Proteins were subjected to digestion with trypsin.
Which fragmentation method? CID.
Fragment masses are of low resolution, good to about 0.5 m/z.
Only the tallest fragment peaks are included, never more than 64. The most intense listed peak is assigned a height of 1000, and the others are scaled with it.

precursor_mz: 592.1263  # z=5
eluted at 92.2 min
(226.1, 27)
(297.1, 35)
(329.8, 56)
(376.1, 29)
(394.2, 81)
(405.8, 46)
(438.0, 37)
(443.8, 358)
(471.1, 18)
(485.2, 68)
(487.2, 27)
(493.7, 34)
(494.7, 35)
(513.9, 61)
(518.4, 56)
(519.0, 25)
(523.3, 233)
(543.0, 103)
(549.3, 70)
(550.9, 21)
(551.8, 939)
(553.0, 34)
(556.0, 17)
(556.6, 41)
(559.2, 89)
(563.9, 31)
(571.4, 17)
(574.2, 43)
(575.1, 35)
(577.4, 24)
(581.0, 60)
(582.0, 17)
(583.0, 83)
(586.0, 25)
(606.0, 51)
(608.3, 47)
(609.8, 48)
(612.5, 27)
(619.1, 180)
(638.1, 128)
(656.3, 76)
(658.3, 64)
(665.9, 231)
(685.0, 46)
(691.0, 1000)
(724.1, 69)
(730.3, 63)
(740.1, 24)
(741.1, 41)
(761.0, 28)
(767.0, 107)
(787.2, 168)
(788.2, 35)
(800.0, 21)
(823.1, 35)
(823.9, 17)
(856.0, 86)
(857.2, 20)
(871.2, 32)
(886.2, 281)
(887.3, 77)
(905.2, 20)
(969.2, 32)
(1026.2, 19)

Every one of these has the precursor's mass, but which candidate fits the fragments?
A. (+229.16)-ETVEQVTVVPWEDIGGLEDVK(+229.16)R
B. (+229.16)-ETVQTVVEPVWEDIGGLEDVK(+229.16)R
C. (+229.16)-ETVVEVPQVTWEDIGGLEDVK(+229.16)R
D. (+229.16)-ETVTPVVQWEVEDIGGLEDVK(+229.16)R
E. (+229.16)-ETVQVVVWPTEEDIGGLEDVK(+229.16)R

Option C, (+229.16)-ETVVEVPQVTWEDIGGLEDVK(+229.16)R. Counting the matched b and y ions gives 16 for A, 20 for B, 22 for C, 14 for D and 17 for E.

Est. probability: 99%
Peak labels:
523.3,y7 2+
551.8,y8 2+
665.9,y10 2+
730.3,y11 2+
583.0,y13 3+
691.0,y16 3+
767.0,y18 3+
559.2,b3
658.3,b4
787.2,b5
394.2,b5 2+
886.2,b6
443.8,b6 2+
788.2,b5 isotope
887.3,b6 isotope